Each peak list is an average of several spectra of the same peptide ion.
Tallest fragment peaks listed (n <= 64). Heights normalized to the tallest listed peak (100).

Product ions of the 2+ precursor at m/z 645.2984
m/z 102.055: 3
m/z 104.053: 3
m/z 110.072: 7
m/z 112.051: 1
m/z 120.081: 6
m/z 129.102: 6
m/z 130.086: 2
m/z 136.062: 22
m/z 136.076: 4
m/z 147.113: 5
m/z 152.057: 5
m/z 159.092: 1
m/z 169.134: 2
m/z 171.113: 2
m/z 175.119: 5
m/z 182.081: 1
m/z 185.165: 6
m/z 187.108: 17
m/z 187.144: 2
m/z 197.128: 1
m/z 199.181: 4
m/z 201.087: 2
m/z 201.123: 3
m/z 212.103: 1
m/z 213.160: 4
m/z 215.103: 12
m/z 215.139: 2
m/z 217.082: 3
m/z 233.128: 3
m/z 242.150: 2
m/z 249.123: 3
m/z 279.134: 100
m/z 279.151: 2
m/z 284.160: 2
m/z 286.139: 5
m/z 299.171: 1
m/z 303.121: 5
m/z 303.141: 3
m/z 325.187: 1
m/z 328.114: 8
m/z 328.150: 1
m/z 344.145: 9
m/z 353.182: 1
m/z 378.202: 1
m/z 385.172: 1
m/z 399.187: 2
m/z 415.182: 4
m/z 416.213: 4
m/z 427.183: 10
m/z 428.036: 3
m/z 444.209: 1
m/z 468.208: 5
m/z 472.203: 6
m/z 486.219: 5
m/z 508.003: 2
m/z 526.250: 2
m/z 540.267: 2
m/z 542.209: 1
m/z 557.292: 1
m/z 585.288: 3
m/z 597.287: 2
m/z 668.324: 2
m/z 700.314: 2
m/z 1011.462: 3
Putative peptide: DVEAGLDPDVPY
How sure: 99%
Formula: C57H84N12O22; Calculated monoisotopic mass: 1288.5823 Da; Share of listed intensity explained: 59%; Bonds covered: 9 of 11; Order not shown by the fragments: D1-V2, P8-D9
Peak annotations: 102.055: immonium E | 136.076: immonium Y | 169.134: int. VP-CO | 171.113: int. GL | 182.081: y1 | 187.108: a2 | 197.128: int. VP | 201.087: int. EA | 215.103: b2 | 242.150: int. AGL | 279.134: y2 | 286.139: int. GLD | 328.114: int. DPD | 344.145: b3 | 378.202: y3 | 415.182: b4 | 427.183: int. DPDV | 444.209: a5 | 472.203: b5 | 557.292: a6 | 585.288: b6 | 700.314: b7 | 1011.462: b10

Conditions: The biological material was derived from Escherichia coli. Frag. method: HCD.